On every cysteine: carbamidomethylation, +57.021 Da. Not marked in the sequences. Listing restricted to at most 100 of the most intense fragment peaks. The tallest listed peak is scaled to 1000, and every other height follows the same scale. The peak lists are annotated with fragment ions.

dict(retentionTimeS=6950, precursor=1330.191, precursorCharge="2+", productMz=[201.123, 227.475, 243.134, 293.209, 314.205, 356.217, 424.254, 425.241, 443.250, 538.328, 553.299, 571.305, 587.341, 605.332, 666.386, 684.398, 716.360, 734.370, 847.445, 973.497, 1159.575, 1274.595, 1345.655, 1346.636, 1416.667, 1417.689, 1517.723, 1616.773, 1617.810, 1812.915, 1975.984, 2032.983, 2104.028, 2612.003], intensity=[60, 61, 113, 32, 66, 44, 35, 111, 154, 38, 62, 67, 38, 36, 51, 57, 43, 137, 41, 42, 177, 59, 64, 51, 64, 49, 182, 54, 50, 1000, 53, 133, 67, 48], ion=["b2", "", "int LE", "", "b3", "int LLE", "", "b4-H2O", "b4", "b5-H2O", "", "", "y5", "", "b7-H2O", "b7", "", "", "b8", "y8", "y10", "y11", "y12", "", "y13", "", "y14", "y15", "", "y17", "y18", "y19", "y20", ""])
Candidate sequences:
  SLLEIAGYPVVTAADGEEAWGILER | 99%
PTMs: none; Formula: C120H187N29O39; Theoretical neutral mass: 2658.3541 Da; Explained intensity: 80%; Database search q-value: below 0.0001; Protein: histidine kinase (cheA4, Q1D8X0); Location: 744-768; Species: Myxococcus xanthus; Observed mass: 2658.367 Da

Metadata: Species: Myxococcus xanthus DK 1622. The study asks how PilY1 and four minor pilins contribute to type IVa pilus extension in Myxococcus xanthus. Label-free proteomics was used on whole-cell extracts of cells grown on CTT agar and on pull-downs of tagged PilY1.3 or PilW3 against tagged GFP controls, to find interaction partners within the pilus machine. The digest was prepared with trypsin. Run on Q Exactive.